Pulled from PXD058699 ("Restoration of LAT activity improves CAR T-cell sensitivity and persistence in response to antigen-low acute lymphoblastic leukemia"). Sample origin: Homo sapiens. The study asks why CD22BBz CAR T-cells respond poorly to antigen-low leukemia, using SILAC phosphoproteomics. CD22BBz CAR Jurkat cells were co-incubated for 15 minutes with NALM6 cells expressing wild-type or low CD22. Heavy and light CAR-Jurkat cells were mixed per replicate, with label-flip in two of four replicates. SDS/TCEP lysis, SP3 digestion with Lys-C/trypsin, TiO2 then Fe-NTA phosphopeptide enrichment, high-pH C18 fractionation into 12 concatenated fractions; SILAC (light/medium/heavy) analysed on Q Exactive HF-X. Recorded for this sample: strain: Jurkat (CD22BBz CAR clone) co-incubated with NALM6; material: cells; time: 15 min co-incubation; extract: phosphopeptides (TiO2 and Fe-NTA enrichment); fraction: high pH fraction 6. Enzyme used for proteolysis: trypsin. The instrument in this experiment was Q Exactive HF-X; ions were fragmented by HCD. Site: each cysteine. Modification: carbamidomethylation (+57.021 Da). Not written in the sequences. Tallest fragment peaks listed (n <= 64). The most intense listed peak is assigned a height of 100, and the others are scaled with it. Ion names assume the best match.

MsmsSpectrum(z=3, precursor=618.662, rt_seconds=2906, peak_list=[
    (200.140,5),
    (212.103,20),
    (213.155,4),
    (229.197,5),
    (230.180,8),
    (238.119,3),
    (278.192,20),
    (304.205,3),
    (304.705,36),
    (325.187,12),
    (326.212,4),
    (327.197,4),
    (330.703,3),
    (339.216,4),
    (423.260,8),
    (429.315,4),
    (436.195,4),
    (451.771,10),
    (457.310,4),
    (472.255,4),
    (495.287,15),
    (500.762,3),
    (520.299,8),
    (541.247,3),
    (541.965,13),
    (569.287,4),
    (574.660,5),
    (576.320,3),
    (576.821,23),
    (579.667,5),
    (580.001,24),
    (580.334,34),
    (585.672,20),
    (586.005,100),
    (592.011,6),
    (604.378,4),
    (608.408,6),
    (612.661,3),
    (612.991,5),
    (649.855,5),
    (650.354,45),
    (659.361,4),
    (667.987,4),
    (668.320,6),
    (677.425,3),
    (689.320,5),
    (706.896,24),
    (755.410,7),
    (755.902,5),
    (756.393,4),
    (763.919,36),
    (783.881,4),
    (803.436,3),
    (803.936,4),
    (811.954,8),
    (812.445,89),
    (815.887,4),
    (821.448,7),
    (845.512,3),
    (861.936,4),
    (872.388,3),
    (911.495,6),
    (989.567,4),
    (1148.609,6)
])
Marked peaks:
  278.192 y2 +PR[+6.0201]
  608.408 y5 +PAR[+6.0201]
  304.705 y5++
  472.255 y8++ +PAS[+79.9663]
  500.762 y9++ +G
  230.180 b2 +K[+4.0251]P
  457.310 b4 +NI
  604.378 b5 +F
  911.495 b8 +YSG
  677.425 y6-H3PO4
  339.216 y6-H3PO4++
  845.512 y8-H3PO4
  423.260 y8-H3PO4++
  451.771 y9-H3PO4++
  989.567 y10-H3PO4
  495.287 y10-H3PO4++
  576.821 y11-H3PO4++
  650.354 y12-H3PO4++
  706.896 y13-H3PO4++
  763.919 y14-H3PO4++
  812.445 y15-H3PO4++
  213.155 b2-NH3
  326.212 b3-H2O
  327.197 b3-NH3
  1148.609 b11-H3PO4
  429.315 a4
  586.005 precursor-H3PO4+++
  612.661 precursor-H2O+++
  612.991 precursor-NH3+++
  212.103 int(PN)
  325.187 int(PNI)
Leading candidate: K[+4.0251]PNIFYSGPAS[+79.9663]PAR[+6.0201]PR[+6.0201] - highly likely
PTMs: a SILAC label on K1, phosphorylation on S11, a heavy SILAC label on R14 and a heavy SILAC label on R16
Theoretical neutral mass: 1852.9690 Da
Cleavages seen: 7 of 15
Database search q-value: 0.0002
Species: Homo sapiens
Observed mass: 1852.964 Da